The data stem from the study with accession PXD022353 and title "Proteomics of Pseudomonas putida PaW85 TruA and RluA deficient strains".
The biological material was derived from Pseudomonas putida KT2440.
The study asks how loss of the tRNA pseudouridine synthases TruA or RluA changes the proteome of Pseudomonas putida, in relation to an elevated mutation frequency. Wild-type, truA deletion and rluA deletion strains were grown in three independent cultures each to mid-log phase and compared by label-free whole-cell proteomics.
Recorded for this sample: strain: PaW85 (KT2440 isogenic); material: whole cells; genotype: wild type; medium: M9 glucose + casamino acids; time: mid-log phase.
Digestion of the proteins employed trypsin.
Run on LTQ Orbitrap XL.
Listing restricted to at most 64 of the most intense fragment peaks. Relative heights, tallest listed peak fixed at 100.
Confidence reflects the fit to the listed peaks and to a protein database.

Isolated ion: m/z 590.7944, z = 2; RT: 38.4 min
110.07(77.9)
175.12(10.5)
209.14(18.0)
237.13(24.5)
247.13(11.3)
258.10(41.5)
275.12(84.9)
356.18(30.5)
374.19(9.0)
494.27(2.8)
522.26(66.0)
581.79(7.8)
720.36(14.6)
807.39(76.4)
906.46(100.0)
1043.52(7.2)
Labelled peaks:
175.12,y1 +R
494.27,y4 +GVY
720.36,y6 +PE
807.39,y7 +S
906.46,y8 +V
1043.52,y9 +H
522.26,y9++
275.12,b2 +HH
374.19,b3 +V
356.18,b3-H2O
247.13,a2
581.79,p-H2O++
209.14,int. HV-CO
237.13,int. HV
110.07,H immonium
Peptide: HHVSPEGVYR, probability 99%
Calculated monoisotopic mass: 1179.5785 Da; Matched intensity: 93%; Backbone bonds with an ion: 6 of 9; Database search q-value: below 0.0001; Species: Pseudomonas putida; Stretches of unproven order: P5-E6, G7-Y9